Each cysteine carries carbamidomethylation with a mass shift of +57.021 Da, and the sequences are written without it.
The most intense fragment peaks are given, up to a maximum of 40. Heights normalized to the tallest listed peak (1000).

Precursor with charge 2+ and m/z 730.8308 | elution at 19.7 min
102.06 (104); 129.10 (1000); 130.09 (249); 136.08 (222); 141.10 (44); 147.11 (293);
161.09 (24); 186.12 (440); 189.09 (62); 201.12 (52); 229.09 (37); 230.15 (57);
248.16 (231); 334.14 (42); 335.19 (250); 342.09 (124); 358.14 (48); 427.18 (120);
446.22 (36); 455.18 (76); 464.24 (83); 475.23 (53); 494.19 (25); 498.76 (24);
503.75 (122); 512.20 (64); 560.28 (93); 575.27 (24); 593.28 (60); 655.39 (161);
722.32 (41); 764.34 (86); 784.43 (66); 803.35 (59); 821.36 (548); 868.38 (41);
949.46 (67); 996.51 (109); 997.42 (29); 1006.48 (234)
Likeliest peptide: [Gln->pyro-Glu]-QDDLGKGGNEESTK (confidence 0.99)
PTMs: cyclisation to pyroglutamate on the N-terminus | Molecular formula: C58H93N17O27 | Error: +3.0 ppm | Intensity explained: 86% | Bonds covered: 10 of 13 | Protein match: Superoxide dismutase [Cu-Zn] (SOD1, P00443) | Measured neutral mass: 1459.647 Da
Fragment annotation:
102.06 (104) "immonium E"; 129.10 (1000) "y1-H2O"; 130.09 (249) "y1-NH3"; 136.08 (222) "?"; 141.10 (44) "?"; 147.11 (293) "y1";
161.09 (24) "int ST-CO"; 186.12 (440) "int GK"; 189.09 (62) "int ST"; 201.12 (52) "?"; 229.09 (37) "int GGN"; 230.15 (57) "y2-H2O";
248.16 (231) "y2"; 334.14 (42) "?"; 335.19 (250) "y3"; 342.09 (124) "b3"; 358.14 (48) "int GGNE"; 427.18 (120) "a4";
446.22 (36) "y4-H2O"; 455.18 (76) "b4"; 464.24 (83) "y4"; 475.23 (53) "y9++"; 494.19 (25) "b5-H2O"; 498.76 (24) "?";
503.75 (122) "y10++"; 512.20 (64) "b5"; 560.28 (93) "y11++"; 575.27 (24) "y5-H2O"; 593.28 (60) "y5"; 655.39 (161) "?";
722.32 (41) "?"; 764.34 (86) "y7"; 784.43 (66) "?"; 803.35 (59) "y8-H2O"; 821.36 (548) "y8"; 868.38 (41) "b9";
949.46 (67) "y9"; 996.51 (109) "?"; 997.42 (29) "b10"; 1006.48 (234) "y10"

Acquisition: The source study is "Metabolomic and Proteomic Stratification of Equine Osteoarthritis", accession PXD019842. Organism: Equus caballus. Sample details: material: synovial fluid; extract: native (no depletion). The proteins underwent trypsin digestion. The data come from Q Exactive.